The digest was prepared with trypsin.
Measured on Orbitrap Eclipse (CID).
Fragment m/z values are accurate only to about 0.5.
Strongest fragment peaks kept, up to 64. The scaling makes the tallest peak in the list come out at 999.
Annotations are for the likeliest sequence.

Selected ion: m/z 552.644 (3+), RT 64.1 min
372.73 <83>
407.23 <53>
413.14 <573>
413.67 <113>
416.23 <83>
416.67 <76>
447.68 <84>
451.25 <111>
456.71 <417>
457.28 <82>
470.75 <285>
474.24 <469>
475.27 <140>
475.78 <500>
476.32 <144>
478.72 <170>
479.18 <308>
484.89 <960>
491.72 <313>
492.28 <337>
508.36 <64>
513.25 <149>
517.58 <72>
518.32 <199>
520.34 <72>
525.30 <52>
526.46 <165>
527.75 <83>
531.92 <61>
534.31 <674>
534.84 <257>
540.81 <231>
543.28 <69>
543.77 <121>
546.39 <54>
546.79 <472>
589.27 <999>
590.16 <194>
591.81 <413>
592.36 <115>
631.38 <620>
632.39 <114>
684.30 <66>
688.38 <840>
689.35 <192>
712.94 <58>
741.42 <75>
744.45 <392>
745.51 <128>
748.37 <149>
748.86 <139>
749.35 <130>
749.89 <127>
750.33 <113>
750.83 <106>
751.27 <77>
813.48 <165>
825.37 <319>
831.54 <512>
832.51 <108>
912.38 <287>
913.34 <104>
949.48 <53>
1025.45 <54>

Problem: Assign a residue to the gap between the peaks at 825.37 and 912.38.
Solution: Delta = 87.01; match: serine (S) (residue mass 87.03).

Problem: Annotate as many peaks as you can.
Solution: [(474.24, "y5"), (589.27, "y6"), (688.38, "y7"), (825.37, "y8"), (413.14, "y8^2+"), (912.38, "y9"), (456.71, "y9^2+"), (1025.45, "y10"), (513.25, "y10^2+"), (518.32, "b3"), (631.38, "b4"), (744.45, "b5"), (831.54, "b6"), (484.89, "b7^2+"), (534.31, "b8^2+"), (591.81, "b9^2+"), (684.30, "b11^2+"), (712.94, "b12^2+"), (741.42, "b13^2+"), (813.48, "b6-H2O"), (525.30, "b8-H2O^2+"), (546.79, "precursor-H2O^3+"), (475.27, "y5 isotope"), (590.16, "y6 isotope"), (632.39, "b4 isotope"), (689.35, "y7 isotope"), (745.51, "b5 isotope"), (832.51, "b6 isotope"), (913.34, "y9 isotope")]

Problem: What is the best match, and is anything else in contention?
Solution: [TMTpro]-AAALLSHVDGQGGR
Estimated confidence: 99%

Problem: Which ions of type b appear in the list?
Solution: b3, b4, b5, b6, b7, b8, b9, b11, b12 and b13.